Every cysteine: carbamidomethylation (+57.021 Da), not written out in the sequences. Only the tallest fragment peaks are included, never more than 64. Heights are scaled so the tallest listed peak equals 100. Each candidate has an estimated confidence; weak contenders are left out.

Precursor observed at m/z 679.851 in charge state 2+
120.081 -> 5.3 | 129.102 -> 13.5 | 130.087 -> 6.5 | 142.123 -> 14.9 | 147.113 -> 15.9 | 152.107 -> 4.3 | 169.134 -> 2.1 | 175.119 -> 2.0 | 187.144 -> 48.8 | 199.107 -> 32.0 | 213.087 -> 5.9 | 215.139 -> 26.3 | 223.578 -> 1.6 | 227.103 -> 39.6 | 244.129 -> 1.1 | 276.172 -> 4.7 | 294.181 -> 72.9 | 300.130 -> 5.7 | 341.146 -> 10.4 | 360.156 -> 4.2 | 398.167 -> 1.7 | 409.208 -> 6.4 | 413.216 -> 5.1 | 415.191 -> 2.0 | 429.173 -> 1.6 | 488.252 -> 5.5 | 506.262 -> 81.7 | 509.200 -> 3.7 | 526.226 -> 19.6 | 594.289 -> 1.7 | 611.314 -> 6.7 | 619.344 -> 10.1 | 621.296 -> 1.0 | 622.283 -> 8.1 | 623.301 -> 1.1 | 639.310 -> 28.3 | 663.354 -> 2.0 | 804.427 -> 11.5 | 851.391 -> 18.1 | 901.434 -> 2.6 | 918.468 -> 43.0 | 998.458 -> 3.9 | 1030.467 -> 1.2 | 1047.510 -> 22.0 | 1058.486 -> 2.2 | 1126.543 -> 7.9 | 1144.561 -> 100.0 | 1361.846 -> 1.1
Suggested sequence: ITPENGQIPDFK, probability 99%
Modifications: none; Monoisotopic mass: 1357.6878 Da; Bonds covered: 9 of 11; Species: Nitrososphaera viennensis; Neutral mass: 1357.687 Da
Marked peaks: imm. F at 120.081, y(1)-H2O at 129.102, y(1)-NH3 at 130.087, y(1) at 147.113, a(2) at 187.144, internal TP at 199.107, internal PD at 213.087, b(2) at 215.139, internal PE at 227.103, y(2)-H2O at 276.172, y(2) at 294.181, internal NGQ at 300.130, internal PEN at 341.146, internal PDF at 360.156, internal PENG at 398.167, y(3) at 409.208, internal NGQI at 413.216, internal ENGQ at 429.173, y(4)-H2O at 488.252, y(4) at 506.262, internal PENGQ at 526.226, b(6)-H2O at 594.289, y(5) at 619.344, internal PENGQI at 639.310, y(7) at 804.427, y(8)-NH3 at 901.434, y(8) at 918.468, y(9) at 1047.510, y(10)-H2O at 1126.543, y(10) at 1144.561

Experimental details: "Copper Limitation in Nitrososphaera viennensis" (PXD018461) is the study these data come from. The sample material stems from Nitrososphaera viennensis EN76. The digest was prepared with trypsin. Analysis was carried out on Q Exactive Plus. The software merged each recognised isotope cluster into one peak at charge 1.